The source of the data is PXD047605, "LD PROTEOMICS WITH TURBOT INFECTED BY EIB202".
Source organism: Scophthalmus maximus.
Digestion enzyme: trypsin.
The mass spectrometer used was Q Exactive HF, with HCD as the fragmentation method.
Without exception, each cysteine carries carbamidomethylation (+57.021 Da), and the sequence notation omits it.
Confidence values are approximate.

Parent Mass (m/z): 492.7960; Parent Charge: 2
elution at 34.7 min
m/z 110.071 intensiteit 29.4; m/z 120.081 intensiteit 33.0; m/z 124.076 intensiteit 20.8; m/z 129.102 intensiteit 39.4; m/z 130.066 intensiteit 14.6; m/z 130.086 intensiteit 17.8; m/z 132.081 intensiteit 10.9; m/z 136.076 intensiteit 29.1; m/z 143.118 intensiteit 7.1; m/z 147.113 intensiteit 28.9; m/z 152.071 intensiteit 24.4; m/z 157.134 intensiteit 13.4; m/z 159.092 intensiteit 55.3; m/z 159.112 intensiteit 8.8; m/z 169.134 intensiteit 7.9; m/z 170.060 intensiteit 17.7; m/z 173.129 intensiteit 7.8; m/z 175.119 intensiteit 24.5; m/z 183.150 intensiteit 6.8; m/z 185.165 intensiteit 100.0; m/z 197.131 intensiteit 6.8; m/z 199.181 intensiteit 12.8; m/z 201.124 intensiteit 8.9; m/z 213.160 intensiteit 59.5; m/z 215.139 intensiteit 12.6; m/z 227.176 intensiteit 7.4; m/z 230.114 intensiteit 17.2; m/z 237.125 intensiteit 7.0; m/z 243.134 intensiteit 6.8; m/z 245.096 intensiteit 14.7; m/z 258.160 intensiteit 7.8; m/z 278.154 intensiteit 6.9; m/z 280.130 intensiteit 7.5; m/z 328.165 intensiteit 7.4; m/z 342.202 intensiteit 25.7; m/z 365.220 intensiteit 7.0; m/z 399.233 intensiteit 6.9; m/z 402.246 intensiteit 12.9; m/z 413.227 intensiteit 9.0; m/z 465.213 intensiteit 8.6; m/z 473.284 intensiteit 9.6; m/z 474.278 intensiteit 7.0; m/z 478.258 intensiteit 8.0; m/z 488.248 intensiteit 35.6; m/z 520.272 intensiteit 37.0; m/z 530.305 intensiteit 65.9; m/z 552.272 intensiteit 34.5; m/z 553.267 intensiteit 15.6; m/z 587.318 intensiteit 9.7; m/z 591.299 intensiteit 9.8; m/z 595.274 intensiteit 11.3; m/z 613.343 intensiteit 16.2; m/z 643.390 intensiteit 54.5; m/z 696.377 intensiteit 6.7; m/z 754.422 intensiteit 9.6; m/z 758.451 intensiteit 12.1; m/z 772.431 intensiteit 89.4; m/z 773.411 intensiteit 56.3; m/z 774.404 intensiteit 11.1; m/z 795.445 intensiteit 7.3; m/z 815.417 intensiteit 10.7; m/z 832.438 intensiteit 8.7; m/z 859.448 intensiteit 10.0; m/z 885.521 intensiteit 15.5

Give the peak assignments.
y1 +R	175.12
y4 +GIG	402.25
y5 +A	473.28
y6 +G	530.31
y7 +L	643.39
y8 +E	772.43
y9 +L	885.52
b2 +VL	213.16
b3 +E	342.20
y8-H2O	754.42
a2	185.17

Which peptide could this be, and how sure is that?
VLELGAGIGR
Confidence: very strong